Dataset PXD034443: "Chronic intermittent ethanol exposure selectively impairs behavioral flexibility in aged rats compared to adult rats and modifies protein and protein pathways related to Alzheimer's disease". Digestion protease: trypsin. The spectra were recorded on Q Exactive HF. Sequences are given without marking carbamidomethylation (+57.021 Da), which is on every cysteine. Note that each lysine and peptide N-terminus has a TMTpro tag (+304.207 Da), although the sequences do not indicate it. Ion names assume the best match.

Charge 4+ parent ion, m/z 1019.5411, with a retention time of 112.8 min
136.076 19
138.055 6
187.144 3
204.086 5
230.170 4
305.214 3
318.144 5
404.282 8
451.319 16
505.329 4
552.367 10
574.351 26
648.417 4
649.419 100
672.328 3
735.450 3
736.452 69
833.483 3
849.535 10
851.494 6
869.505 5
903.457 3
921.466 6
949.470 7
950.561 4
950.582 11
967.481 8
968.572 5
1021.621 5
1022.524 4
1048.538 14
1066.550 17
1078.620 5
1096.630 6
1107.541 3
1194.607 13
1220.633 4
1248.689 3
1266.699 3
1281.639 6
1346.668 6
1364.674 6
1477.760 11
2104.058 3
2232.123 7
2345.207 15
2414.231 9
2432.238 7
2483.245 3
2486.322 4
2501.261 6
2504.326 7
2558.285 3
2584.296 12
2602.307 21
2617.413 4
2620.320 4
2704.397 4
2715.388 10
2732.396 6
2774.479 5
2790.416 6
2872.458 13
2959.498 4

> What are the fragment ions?
y1 at 451.319, y2 at 552.367, y3 at 649.419, y4 at 736.452, y5 at 849.535, y6 at 950.582, y7 at 1021.621, b1 at 404.282, b2 at 505.329, b3 at 672.328, b6 at 967.481, b7 at 1066.550, b8 at 1194.607, b9 at 1281.639, b17 at 2104.058, b18 at 2232.123, b19 at 2345.207, b20 at 2432.238, b22 at 2620.320, b24 at 2790.416, b3-98 at 574.351, b6-98 at 869.505, b6-18 at 949.470, b7-98 at 968.572, b7-18 at 1048.538, b8-98 at 1096.630, b10-18 at 1364.674, b11-18 at 1477.760, b20-18 at 2414.231, b21-18 at 2501.261, b22-18 at 2602.307, b23-18 at 2715.388, imm Y at 136.076, intact tag at 305.214

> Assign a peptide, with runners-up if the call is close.
VTS[+79.9663]PPTVQSTISSSPIHQLSSTIGTYATLSPTK
How sure: 99%

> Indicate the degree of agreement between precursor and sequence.
By calculation the m/z is 1019.5429, which means an error of -1.7 ppm.

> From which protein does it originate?
Catenin delta 2 (Ctnnd2, F1M787), residues 328 to 360.

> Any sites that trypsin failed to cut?
No site was missed.